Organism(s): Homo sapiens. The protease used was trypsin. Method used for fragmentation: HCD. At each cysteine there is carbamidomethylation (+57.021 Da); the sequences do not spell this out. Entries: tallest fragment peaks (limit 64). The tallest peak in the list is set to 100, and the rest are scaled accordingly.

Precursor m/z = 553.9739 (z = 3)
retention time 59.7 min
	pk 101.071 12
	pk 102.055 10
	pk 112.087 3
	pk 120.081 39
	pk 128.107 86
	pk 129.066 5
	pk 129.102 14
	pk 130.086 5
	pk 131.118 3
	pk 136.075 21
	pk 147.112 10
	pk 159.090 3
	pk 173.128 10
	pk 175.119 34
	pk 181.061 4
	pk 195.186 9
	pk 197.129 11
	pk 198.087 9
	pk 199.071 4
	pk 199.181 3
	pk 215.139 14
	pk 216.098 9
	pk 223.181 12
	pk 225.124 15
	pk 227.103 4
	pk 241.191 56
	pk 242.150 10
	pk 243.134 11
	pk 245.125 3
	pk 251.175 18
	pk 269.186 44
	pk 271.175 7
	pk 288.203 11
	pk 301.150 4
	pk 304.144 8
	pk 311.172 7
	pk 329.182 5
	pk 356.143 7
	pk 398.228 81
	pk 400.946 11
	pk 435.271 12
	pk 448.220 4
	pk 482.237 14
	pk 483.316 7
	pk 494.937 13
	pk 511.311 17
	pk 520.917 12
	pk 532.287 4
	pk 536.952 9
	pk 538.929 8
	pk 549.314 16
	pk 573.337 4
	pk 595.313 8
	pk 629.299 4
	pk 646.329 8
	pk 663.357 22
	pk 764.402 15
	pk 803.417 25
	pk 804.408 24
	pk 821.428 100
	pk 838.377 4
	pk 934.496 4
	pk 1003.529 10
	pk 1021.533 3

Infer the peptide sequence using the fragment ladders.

Precursor at m/z 553.9739 and 3+, hence neutral mass 1658.900 Da.

Reading from the C-terminal end, the y series starts at water plus a proton (19.018):
y1 175.119: +156.101 = R
y2 288.203: +113.084 = L/I
y3 435.271: +147.068 = F
y4 549.314: +114.043 = N
y5 663.357: +114.043 = N
y6 764.402: +101.045 = T
y7 821.428: +57.026 = G
y9 1021.533: +200.105 = a gap that may be L/I + S, or T + V (this step gives no order)
From the final y ion to the whole peptide (MH+): 638.37 = residues not identified by this step

From a start of one proton (1.007), the b ions read from the N-terminal end:
b? 269.186: +268.179 = residues not identified by this step
b? 398.228: +129.042 = E
b? 511.311: +113.083 = L/I

Given the precursor mass, the b ion at 511.311 and the y ion at 1021.533 break bonds that are 128.07 apart: Q

Reading, N- to C-terminus: [268.179 Da]ELQ[200.105 Da]GTNNFLR (unresolved stretches are given as masses). Read L as L or I.

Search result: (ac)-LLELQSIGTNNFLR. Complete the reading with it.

268.179 Da is (ac)-LL, whose residues add up to 268.179.
200.105 Da is SI, whose residues add up to 200.116.
The whole peptide comes to 1658.899 Da, against 1658.900 measured.

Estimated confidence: secure
Annotation:
101.071	imm. Q
102.055	imm. E
112.087	imm. R-NH3
120.081	imm. F
128.107	a(1)
175.119	y(1)
198.087	int(QS-H2O)
215.139	int(LE-CO)
216.098	int(QS)
225.124	int(LE-H2O)
241.191	a(2)
242.150	int(LQ)
243.134	int(LE)
251.175	b(2)-H2O
269.186	b(2)
271.175	y(2)-NH3
288.203	y(2)
311.172	int(LQS-H2O)
329.182	int(LQS)
398.228	b(3)
435.271	y(3)
483.316	a(4)
511.311	b(4)
532.287	y(4)-NH3
549.314	y(4)
646.329	y(5)-NH3
663.357	y(5)
764.402	y(6)
803.417	y(7)-H2O
804.408	y(7)-NH3
821.428	y(7)
1003.529	y(9)-H2O
1021.533	y(9)